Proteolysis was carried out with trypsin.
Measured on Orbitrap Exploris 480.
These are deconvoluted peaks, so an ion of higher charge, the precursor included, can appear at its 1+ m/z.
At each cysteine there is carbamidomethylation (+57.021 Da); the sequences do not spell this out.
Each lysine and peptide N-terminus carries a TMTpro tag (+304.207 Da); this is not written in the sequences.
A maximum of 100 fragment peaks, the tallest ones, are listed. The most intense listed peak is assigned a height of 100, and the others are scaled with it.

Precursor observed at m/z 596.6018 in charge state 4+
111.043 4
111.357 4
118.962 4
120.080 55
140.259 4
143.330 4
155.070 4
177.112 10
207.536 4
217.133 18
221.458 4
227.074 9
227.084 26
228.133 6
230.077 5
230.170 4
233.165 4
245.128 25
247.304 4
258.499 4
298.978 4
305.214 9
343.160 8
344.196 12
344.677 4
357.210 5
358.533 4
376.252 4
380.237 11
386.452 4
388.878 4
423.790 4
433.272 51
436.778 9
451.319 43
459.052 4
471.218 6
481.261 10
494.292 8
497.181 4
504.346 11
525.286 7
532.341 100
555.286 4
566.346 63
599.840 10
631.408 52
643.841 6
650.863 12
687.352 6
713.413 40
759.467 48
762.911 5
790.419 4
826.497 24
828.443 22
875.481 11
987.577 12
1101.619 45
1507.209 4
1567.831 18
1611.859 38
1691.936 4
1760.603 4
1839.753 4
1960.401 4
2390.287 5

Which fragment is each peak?
* 120.080 = imm. F
* 217.133 = PF-CO internal
* 228.133 = VQ internal
* 230.077 = DN internal
* 245.128 = PF internal
* 305.214 = intact tag
* 343.160 = LDN internal
* 344.196 = PFV internal
* 357.210 = y(3)++
* 433.272 = b(1)
* 451.319 = y(1)
* 471.218 = QLDN internal
* 504.346 = a(2)
* 532.341 = b(2)
* 566.346 = y(2)
* 631.408 = b(3)
* 713.413 = y(3)
* 759.467 = b(4)
* 826.497 = y(4)
* 987.577 = b(6)
* 1101.619 = b(7)

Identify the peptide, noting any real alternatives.
QVVQLDNPFVLLFDK 99%